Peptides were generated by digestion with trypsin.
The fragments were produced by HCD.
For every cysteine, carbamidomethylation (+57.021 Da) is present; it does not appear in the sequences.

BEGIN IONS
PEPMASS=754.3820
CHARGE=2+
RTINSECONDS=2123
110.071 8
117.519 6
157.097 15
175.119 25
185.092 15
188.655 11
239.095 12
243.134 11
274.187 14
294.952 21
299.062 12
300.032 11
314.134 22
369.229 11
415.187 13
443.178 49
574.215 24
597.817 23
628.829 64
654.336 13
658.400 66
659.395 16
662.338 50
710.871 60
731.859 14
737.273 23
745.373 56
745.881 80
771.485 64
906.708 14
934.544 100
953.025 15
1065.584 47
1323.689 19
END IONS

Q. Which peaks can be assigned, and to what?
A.
ion	m/z
y1+ +R	175.119
y2+ +V	274.187
y5+ +QQK	658.400
y6+ +I	771.485
y7+ +Y	934.544
y8+ +M	1065.584
y9++ +E	597.817
y10++ +E	662.338
y11++ +P	710.871
b2+ +SP	185.092
b3+ +E	314.134
b4+ +E	443.178
b5+ +M	574.215
b6+ +Y	737.273
a2+	157.097
p-H2O++	745.373
p-H2O++ iso1	745.881

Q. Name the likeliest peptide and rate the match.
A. SPEEMYIQQKVR, very strong

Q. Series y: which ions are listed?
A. y1, y2, y5, y6, y7, y8, y9, y10 and y11.

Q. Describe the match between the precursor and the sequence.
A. Computed m/z 754.3823, giving -0.4 ppm error.

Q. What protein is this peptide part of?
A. Beta-catenin-interacting protein 1 (CTNNBIP1, Q9NSA3), residues 10 to 21.